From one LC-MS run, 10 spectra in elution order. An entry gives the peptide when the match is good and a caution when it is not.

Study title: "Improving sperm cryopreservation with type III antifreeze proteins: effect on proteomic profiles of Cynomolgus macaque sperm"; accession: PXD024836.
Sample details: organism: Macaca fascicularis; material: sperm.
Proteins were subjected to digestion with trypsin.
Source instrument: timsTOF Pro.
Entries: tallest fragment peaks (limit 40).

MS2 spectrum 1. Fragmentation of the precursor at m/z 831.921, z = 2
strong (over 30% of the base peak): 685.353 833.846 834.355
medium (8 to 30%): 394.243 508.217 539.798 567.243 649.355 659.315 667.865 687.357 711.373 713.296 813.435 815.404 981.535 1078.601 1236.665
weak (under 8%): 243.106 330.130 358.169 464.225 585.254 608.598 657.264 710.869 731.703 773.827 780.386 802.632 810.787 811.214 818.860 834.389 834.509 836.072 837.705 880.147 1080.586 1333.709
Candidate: NQSPSAPPAKPPSTQR
Confidence: good
PTMs: none; Cleavages seen: 6 of 15; Order not fixed by the main ion series: N1-Q2, S5-A6, P8-K10, P11-R16
Fragment annotation: 243.106 -> b2; 394.243 -> internal PPAK; 539.798 -> y10^2; 567.243 -> b6-H2O; 585.254 -> b6; 685.353 -> y6; 710.869 -> y14^2; 981.535 -> y9; 1078.601 -> y10; 1236.665 -> y12; 1333.709 -> y13

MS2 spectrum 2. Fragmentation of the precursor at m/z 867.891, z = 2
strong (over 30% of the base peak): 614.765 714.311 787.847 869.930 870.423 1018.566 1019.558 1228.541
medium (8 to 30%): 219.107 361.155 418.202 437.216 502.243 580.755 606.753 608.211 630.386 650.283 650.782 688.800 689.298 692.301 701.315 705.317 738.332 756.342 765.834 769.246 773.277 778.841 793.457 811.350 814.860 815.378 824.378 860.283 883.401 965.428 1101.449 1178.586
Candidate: TPHC(+57.02)FLTDQGAAQFAA
Confidence: fair
Fragment annotation: 418.202 -> y4-H2O; 614.765 -> b11^2; 650.283 -> b12^2; 650.782 -> b12^2 iso1; 705.317 -> b13-H2O^2; 714.311 -> b13^2; 738.332 -> b6-H2O; 756.342 -> b6; 778.841 -> b14-H2O^2; 787.847 -> b14^2; 814.860 -> b15-NH3^2; 1228.541 -> b11

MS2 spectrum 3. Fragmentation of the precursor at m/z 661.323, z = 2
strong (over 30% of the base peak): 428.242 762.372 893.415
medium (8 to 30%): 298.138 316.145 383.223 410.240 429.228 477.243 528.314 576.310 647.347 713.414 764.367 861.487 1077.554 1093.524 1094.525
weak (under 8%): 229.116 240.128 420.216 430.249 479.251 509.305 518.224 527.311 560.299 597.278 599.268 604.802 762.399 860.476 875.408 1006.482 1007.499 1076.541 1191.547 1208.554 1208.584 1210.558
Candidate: IDSLMN(+0.98)AVGC(+57.02)LK
Confidence: firm
PTMs: deamidation on N6 and carbamidomethylation on C10; Cleavages seen: 8 of 11; Order not fixed by the main ion series: G9-K12
Fragment annotation: 229.116 -> b2; 298.138 -> b3-H2O; 316.145 -> b3; 429.228 -> b4; 477.243 -> y4; 576.310 -> y5; 647.347 -> y6; 762.372 -> y7; 893.415 -> y8; 1006.482 -> y9; 1093.524 -> y10; 1094.525 -> y10 iso1; 1208.554 -> y11

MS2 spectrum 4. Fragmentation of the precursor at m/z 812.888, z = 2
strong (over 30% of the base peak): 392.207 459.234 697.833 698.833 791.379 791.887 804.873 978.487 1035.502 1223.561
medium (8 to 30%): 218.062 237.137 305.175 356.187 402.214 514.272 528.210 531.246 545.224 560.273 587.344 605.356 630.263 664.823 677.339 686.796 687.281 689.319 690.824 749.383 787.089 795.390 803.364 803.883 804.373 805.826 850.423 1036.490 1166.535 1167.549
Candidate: MVK(+43.01)GMGGAMDLVSSAK
Confidence: tentative
Fragment annotation: 305.175 -> y3; 392.207 -> y4; 402.214 -> b3; 459.234 -> b4; 630.263 -> b6-NH3; 687.281 -> b7-NH3; 689.319 -> y14-NH3^2; 697.833 -> y14^2; 803.883 -> prec-H2O^2; 804.373 -> prec-NH3^2; 804.873 -> prec-NH3^2 iso1; 850.423 -> y8; 978.487 -> y10; 1035.502 -> y11; 1166.535 -> y12; 1223.561 -> y13

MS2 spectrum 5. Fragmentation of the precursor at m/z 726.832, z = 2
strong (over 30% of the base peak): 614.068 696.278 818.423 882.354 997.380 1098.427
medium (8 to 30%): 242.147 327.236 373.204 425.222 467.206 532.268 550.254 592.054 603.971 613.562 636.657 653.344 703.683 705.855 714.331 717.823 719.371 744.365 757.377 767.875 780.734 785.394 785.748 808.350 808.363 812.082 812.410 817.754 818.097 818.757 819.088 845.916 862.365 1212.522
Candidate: GALLTDWSDDTMK
Confidence: good
PTMs: none; Cleavages seen: 5 of 12; Order not fixed by the main ion series: G1-L3, S8-K13
Fragment annotation: 242.147 -> b3; 696.278 -> y6; 717.823 -> prec-H2O^2; 757.377 -> b7; 882.354 -> y7; 997.380 -> y8; 1098.427 -> y9

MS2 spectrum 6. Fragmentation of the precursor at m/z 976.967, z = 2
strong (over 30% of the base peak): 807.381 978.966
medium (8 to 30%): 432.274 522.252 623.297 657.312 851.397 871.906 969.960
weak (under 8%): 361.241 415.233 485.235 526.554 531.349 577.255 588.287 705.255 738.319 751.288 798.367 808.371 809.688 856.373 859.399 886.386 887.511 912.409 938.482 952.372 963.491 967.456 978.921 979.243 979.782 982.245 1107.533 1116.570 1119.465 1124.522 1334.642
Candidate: AFEC(+57.02)DTLDNNEIVATIK
Confidence: good
PTMs: carbamidomethylation on C4; Cleavages seen: 6 of 16; Order not fixed by the main ion series: A1-L7, N10-I12, T15-K17
Fragment annotation: 361.241 -> y3; 432.274 -> y4; 531.349 -> y5; 859.399 -> y15-NH3^2; 887.511 -> y8; 952.372 -> b8; 1116.570 -> y10

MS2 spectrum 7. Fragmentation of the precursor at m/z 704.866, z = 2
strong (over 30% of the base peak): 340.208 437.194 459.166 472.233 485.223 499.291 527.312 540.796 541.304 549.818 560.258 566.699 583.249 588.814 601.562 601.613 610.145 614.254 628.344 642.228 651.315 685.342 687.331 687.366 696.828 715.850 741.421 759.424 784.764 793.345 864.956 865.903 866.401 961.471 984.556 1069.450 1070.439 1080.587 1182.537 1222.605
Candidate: no confident match

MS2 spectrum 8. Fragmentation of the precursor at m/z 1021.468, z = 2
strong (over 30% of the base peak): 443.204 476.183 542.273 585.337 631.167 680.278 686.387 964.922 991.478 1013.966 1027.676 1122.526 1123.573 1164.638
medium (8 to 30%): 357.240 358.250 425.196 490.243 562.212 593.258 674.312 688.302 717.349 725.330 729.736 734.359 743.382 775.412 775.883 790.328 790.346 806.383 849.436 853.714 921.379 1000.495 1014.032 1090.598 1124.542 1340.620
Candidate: IAEEVC(+57.02)SMSWYTPMPIK
Confidence: good
PTMs: carbamidomethylation on C6; Cleavages seen: 7 of 16; Order not fixed by the main ion series: A2-E4, S7-W10, P13-K17
Fragment annotation: 425.196 -> b4-H2O; 443.204 -> b4; 542.273 -> b5; 585.337 -> y5; 686.387 -> y6; 849.436 -> y7; 964.922 -> y16^2; 1340.620 -> y11

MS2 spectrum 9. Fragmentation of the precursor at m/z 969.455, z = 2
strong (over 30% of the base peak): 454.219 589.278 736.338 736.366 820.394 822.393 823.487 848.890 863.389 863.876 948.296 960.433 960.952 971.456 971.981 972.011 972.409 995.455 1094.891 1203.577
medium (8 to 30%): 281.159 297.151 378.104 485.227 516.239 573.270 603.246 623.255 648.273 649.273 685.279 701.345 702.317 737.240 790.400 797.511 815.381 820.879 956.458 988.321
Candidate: VLNN(+0.98)MEIGASLFDEEGAK
Confidence: speculative
Other candidates: VLN(+0.98)NMEIGASLFDEEGAK [speculative]
Fragment annotation, assuming the first: 516.239 -> y5-NH3; 573.270 -> b5; 648.273 -> y6; 685.279 -> b6-NH3; 702.317 -> b6; 815.381 -> b7; 863.389 -> y16^2; 960.433 -> prec-H2O^2; 960.952 -> prec-NH3^2; 995.455 -> y9

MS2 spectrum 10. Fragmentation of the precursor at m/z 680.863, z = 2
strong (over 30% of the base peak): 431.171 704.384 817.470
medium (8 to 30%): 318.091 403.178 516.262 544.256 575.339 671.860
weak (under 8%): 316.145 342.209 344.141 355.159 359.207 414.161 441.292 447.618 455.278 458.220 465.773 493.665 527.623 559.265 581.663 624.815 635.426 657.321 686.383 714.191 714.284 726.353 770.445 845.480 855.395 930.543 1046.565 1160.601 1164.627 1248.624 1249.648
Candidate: LSDDLLESLLSR
Confidence: good
PTMs: none; Cleavages seen: 6 of 11; Order not fixed by the main ion series: L1-S2, S8-R12
Fragment annotation: 316.145 -> b3; 318.091 -> internal SDD; 344.141 -> internal DDL; 403.178 -> a4; 431.171 -> b4; 465.773 -> y8^2; 516.262 -> a5; 544.256 -> b5; 575.339 -> y5; 671.860 -> prec-H2O^2; 686.383 -> y6-H2O; 704.384 -> y6; 817.470 -> y7; 855.395 -> b8-H2O; 930.543 -> y8; 1160.601 -> y10